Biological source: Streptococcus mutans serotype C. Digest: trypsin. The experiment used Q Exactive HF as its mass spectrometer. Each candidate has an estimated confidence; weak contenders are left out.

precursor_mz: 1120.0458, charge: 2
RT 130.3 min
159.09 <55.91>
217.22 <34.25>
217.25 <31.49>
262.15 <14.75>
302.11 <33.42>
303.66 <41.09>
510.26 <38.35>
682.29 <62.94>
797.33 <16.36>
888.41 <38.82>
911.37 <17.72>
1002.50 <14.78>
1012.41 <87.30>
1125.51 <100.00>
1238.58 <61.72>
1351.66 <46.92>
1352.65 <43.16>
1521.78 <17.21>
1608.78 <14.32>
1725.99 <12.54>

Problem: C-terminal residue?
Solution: K, lysine.

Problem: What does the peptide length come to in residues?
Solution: Length: 20 residues.

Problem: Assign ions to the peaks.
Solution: 1125.51 is y10, 1012.41 is y9, 682.29 is y6, 1238.58 is y11, 159.09 is immonium W, 1351.66 is y12, 888.41 is b8, 510.26 is y4, 302.11 is DW internal, 911.37 is y8, 1521.78 is y14, 797.33 is y7, 1608.78 is y15

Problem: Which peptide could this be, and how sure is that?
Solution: LDWDTSGLLILTNDGDFTDK
Probability: 99%
Could also be: none found

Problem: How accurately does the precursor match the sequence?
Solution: The calculated m/z is 1120.0419, so the error is +3.5 ppm.

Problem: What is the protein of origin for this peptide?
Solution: Pseudouridine synthase (IGS65_000225, A0AAX1K3L8), residues 100 to 119.